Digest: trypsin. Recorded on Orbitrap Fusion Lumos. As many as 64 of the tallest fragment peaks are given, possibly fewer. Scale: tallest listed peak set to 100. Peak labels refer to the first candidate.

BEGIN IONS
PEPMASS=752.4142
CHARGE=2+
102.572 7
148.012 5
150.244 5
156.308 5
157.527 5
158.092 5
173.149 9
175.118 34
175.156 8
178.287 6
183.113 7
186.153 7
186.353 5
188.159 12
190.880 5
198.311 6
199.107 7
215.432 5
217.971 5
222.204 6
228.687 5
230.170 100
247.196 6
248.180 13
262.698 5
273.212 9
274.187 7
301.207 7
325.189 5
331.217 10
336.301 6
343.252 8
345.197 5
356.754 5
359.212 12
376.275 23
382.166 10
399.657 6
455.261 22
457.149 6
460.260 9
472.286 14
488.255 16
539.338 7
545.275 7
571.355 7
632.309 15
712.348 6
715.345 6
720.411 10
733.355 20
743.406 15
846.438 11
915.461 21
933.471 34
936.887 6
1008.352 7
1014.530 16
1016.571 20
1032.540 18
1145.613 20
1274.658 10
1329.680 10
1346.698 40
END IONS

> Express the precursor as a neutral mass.
Applying (m/z − 1.00728) × 2 yields 1502.814 Da.

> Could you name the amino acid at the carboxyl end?
R (arginine).

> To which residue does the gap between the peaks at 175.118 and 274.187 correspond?
Peak-to-peak difference 99.069; matches valine (V), residue mass 99.068.

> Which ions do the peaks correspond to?
y1: 175.12
y2: 274.19
y4: 472.29
y5: 571.36
y10: 1016.57
y11: 1145.61
b1: 359.21
b2: 488.26
b3: 545.28
b4: 632.31
b5: 733.36
b6: 846.44
b7: 933.47
b8: 1032.54
y1-NH3: 158.09
y4-NH3: 455.26
b5-H2O: 715.35
b7-H2O: 915.46
b8-H2O: 1014.53
a1: 331.22
a2: 460.26
precursor-H2O^2: 743.41
int. PT: 199.11
whole tag: 230.17

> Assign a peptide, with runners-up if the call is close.
1. (+229.16)-EEGSTLSVPTVR | 0.99

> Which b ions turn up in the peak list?
b1, b2, b3, b4, b5, b6, b7 and b8.